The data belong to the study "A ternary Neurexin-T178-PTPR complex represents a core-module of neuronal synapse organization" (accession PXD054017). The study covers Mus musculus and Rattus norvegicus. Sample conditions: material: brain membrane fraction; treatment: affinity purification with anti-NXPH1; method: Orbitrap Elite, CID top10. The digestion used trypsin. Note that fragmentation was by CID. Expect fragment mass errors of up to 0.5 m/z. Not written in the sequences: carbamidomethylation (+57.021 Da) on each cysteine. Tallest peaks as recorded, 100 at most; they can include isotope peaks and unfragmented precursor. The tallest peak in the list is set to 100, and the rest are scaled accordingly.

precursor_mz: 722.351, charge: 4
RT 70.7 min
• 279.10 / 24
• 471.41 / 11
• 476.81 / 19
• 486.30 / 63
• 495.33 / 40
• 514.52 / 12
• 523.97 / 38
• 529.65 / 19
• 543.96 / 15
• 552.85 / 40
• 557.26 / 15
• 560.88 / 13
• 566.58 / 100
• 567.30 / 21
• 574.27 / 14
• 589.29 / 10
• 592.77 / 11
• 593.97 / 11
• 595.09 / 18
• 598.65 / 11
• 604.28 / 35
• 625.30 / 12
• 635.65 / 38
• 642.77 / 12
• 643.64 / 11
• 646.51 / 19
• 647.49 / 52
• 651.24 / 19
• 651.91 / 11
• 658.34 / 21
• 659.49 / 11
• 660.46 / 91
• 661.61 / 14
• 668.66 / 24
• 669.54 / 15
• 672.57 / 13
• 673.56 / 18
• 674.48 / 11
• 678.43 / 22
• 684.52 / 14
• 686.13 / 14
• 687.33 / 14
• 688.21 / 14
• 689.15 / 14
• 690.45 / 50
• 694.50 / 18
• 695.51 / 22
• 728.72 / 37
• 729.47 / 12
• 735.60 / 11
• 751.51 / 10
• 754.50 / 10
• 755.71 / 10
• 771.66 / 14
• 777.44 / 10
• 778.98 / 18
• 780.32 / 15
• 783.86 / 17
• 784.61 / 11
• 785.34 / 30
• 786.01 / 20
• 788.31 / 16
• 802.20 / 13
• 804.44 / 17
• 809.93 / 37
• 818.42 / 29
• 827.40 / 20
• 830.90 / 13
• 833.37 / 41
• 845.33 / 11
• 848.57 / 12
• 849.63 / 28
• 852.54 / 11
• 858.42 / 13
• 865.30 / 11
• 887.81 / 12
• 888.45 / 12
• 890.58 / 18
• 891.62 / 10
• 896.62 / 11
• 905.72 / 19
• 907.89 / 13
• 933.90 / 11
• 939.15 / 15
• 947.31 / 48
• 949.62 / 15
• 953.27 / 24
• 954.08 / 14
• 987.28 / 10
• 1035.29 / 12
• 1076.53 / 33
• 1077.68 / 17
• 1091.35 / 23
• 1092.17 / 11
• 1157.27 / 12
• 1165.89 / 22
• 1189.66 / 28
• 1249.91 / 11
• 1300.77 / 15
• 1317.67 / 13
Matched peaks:
y5: 574.27
y7 +LM: 818.42
y8 +E: 947.31
y9 +E: 1076.53
y10 +I: 1189.66
y11 +Q: 1317.67
y14^2 +QHL: 848.57
y16^2 +N[Deamidated]S: 949.62
y20^2: 1165.89
b4: 557.26
b8^2: 495.33
b9^2 +N[Deamidated]: 552.85
b11^2 +SQ: 660.46
b12^2 +H: 728.72
b13^2 +L: 785.34
b13^3: 523.97
b14^2 +Q: 849.63
b15^3 +I: 604.28
b16^3 +E: 647.49
b17^2 +E: 1035.29
b17^3: 690.45
b20^3 +LMN: 809.93
b21^2 +A: 1249.91
b21^3: 833.37
y9 isotope: 1077.68
Plausible peptides:
  RREDSMVDN[Deamidated]SQHLQIEELMNALEK | fairly high, 95%
Theoretical neutral mass: 2885.3648 Da
Intensity explained: 39%
Bonds covered: 14 of 23
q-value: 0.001
Neutral mass: 2885.375 Da
Residues the ladder does not order: R1-D4, S5-D8, L18-M19, L22-K24